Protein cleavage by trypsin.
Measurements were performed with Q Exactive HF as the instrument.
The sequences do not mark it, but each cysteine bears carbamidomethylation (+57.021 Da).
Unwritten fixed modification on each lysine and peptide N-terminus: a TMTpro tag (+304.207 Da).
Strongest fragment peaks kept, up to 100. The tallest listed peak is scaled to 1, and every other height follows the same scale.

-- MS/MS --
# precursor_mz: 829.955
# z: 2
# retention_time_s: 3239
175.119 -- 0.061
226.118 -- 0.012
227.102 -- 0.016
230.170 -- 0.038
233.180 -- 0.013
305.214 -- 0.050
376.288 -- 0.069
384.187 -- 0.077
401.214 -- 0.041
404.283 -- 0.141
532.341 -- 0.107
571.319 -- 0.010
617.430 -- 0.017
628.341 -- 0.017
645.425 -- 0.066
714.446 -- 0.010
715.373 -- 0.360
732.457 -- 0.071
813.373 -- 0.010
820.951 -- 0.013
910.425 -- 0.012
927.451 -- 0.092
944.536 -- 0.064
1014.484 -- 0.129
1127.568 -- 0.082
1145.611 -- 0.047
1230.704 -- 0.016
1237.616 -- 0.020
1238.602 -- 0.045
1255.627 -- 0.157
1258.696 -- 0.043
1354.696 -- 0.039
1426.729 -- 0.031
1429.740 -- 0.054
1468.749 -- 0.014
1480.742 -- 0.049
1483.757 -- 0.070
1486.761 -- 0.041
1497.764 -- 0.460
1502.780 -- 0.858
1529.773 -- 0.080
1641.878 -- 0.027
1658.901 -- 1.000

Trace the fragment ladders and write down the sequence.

Precursor m/z = 829.955, charge = 2+, neutral mass = 1657.895 Da.

y ladder (C-terminus first), start = water + proton (19.018):
y1 175.119: +156.101 = R
y3 401.214: +226.095 = a gap (could be E + P, in either order)
y5 571.319: +170.105 = a gap (could be A + V, or G + L/I, in either order)
y6 628.341: +57.022 = G
y7 715.373: +87.032 = S
y9 927.451: +212.078 = a gap (could be D + P, in either order)
y10 1014.484: +87.033 = S
y11 1127.568: +113.084 = L/I
y12 1255.627: +128.059 = Q
Going from the last y ion to the whole peptide (MH+): 403.28 = V with the terminal +304.21

b ions: N-terminus first, starting mass one proton (1.007):
b1 404.283: +403.276 = V with the terminal +304.21
b2 532.341: +128.058 = Q
b3 645.425: +113.084 = L/I
b4 732.457: +87.032 = S
b6 944.536: +212.079 = a gap (could be D + P, in either order)
b? 1145.611: +201.075 = a gap (could be N + S, in either order)
b? 1258.696: +113.085 = L/I
MH+ - H2O - last b ion: 382.20 = an unresolved gap

b 1145.611 plus y 571.319 differs from the neutral mass plus two protons by 57.02 = G

Together the steps give VQLS(212.079 Da)SGGL(226.095 Da)R, with each open stretch written as its mass. L is written for L/I.

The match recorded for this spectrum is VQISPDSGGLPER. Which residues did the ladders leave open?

212.079: PD, 212.080 by calculation
226.095: PE, 226.095 by calculation
Its calculated mass is 1657.896 Da, and the precursor gives 1657.895.

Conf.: firm, 99%
Assigned peaks: y1 (175.12), intact tag (305.21), a1 (376.29), y3-NH3 (384.19), y3 (401.21), b1 (404.28), b2 (532.34), y5 (571.32), a3 (617.43), y6 (628.34), b3 (645.43), b4-H2O (714.45), y7 (715.37), b4 (732.46), y8-NH3 (813.37), precursor-H2O 2+ (820.95), y9-NH3 (910.43), y9 (927.45), b6 (944.54), y10 (1014.48), y11 (1127.57), b9 (1145.61), a10 (1230.70), y12-H2O (1237.62), y12-NH3 (1238.60), y12 (1255.63), b10 (1258.70), precursor (1658.90)